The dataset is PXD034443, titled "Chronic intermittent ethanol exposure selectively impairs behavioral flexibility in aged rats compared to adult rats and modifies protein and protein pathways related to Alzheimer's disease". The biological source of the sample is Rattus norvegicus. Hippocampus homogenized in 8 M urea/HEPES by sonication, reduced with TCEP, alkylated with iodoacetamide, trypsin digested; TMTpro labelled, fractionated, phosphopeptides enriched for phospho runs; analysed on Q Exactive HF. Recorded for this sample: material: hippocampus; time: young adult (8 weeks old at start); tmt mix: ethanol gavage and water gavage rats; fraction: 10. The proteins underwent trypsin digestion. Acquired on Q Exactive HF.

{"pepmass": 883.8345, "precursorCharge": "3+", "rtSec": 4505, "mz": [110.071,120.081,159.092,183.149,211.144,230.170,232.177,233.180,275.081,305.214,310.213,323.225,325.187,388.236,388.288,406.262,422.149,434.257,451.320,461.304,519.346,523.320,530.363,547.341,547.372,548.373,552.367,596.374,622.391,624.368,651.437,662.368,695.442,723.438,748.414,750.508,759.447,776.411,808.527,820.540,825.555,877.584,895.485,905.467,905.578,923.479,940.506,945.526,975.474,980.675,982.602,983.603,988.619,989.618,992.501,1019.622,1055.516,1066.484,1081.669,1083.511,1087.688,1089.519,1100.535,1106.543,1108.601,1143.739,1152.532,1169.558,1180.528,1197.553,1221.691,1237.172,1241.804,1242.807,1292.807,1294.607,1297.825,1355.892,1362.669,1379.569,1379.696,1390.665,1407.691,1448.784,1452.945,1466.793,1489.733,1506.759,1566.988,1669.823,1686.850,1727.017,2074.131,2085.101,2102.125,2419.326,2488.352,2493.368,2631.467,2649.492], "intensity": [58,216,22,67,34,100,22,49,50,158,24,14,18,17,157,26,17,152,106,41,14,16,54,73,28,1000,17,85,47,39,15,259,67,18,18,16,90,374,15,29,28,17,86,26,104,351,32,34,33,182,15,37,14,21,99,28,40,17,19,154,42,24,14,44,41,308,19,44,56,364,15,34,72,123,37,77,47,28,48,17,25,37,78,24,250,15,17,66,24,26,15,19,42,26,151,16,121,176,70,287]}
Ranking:
  [TMTpro]-ELDNFC[Carbamidomethyl]NPIVYK[TMTpro]PK[TMTpro]: confident
Modifications: a TMTpro tag on the N-terminus, carbamidomethylation on C6, a TMTpro tag on K12 and a TMTpro tag on K14
Mass error: -0.0 ppm
Explained intensity: 74%
Backbone bonds with an ion: 13 of 13
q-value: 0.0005
Source protein: Heat shock 70 kDa protein 4L (Hspa4l, F7F2F3)
Position in protein: 956-969
Stretches of unproven order: none
Matched peaks: immonium F (120.081), int PI-CO (183.149), int PI (211.144), int C[Carbamidomethyl]N (275.081), intact tag (305.214), int PIV (310.213), int NPI (325.187), a1 (406.262), int NFC[Carbamidomethyl] (422.149), b1 (434.257), y1 (451.320), a2 (519.346), y2-H2O (530.363), b2 (547.341), y2 (548.373), int YK[TMTpro] (596.374), b3 (662.368), int VYK[TMTpro] (695.442), a4 (748.414), b4 (776.411), int IVYK[TMTpro] (808.527), a5 (895.485), b5-H2O (905.467), int PIVYK[TMTpro] (905.578), b5 (923.479), y3 (980.675), a6 (1055.516), b6-NH3 (1066.484), b6 (1083.511), y4 (1143.739), a7 (1169.558), b7-NH3 (1180.528), b7 (1197.553), y5 (1242.807), b8 (1294.607), y6 (1355.892), a9 (1379.696), b9-NH3 (1390.665), b9 (1407.691), y7 (1452.945), b10-NH3 (1489.733), b10 (1506.759), y8 (1566.988), b11 (1669.823), y9 (1727.017), a12 (2074.131), b12-NH3 (2085.101), b12 (2102.125), precursor (2649.492)